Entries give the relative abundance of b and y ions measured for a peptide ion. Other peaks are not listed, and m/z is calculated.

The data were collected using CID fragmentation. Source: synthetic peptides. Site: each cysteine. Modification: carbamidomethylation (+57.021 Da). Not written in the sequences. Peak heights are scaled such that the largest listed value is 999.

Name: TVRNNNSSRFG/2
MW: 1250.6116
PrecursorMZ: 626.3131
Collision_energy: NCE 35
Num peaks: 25
201.123 64 b2
223.108 72 y2
277.140 13 y5++
334.162 18 y6++
350.180 27 b6++
357.224 148 b3
379.209 67 y3
393.696 7 b7++
437.212 24 b8++
448.204 46 y8++
466.241 115 y4
471.267 83 b4
515.263 999 b9++
526.255 182 y9++
553.273 219 y5
575.789 113 y10++
585.310 179 b5
667.316 186 y6
699.353 156 b6
781.359 203 y7
786.385 131 b7
873.417 125 b8
895.402 618 y8
1029.518 6 b9
1051.503 6 y9

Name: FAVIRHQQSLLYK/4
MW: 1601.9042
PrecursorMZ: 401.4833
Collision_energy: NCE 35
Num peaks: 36
147.113 30 y1
212.134 15 y3++
219.113 69 b2
242.147 2 b6+++
268.676 10 y4++
284.833 13 b7+++
294.187 4 b5++
310.176 77 y2
312.192 18 y5++
318.181 84 b3
327.519 90 b8+++
356.530 174 b9+++
362.716 94 b6++
376.221 13 y6++
394.224 7 b10+++
423.260 199 y3
426.746 10 b7++
429.251 35 y10+++
431.265 98 b4
440.250 57 y7++
462.273 844 y11+++
485.953 999 y12+++
486.273 999 b12+++
490.775 31 b8++
534.291 125 b9++
536.344 99 y4
586.830 10 y9++
587.366 21 b5
590.833 112 b10++
623.376 56 y5
643.372 49 y10++
647.375 85 b11++
724.425 3 b6
751.435 6 y6
852.484 2 b7
879.493 2 y7

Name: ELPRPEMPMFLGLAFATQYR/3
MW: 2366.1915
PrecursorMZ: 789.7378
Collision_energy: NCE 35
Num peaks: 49
243.134 8 b2
248.648 1 b4++
284.148 3 y4++
297.174 5 b5++
338.182 355 y2
340.187 9 b3
393.201 14 y6++
427.215 2 b7++
466.241 291 y3
475.742 10 b8++
485.261 13 y8++
496.288 17 b4
513.772 7 y9++
541.262 12 b9++
567.289 584 y4
570.314 26 y10++
593.341 19 b5
614.796 118 b10++
638.326 392 y5
643.848 20 y11++
671.338 244 b11++
699.849 364 b12++
709.368 16 y12++
722.383 14 b6
756.391 595 b13++
757.895 206 y13++
785.394 247 y6
791.910 3 b14++
823.415 10 y14++
853.424 51 b7
856.431 343 y7
865.444 683 b15++
887.936 20 y15++
900.962 999 b16++
969.515 47 y8
1014.513 13 y17++
1026.537 111 y9
1081.517 18 b9
1097.047 314 b19++
1119.582 7 y19++
1139.621 11 y10
1228.585 22 b10
1286.689 5 y11
1341.669 14 b11
1398.691 17 b12
1417.730 1 y12
1511.775 3 b13
1582.812 7 b14
1729.880 1 b15

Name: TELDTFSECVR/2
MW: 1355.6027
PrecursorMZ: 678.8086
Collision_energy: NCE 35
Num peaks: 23
231.098 340 b2
274.187 60 y2
344.182 122 b3
399.184 3 y6++
434.218 301 y3
449.708 21 y7++
459.209 235 b4
507.221 3 y8++
560.256 226 b5
563.261 762 y4
563.763 762 y9++
628.285 43 y10++
650.293 902 y5
707.325 331 b6
794.357 105 b7
797.361 655 y6
898.409 536 y7
923.399 80 b8
1013.436 704 y8
1083.430 40 b9
1126.520 999 y9
1182.498 176 b10
1255.562 2 y10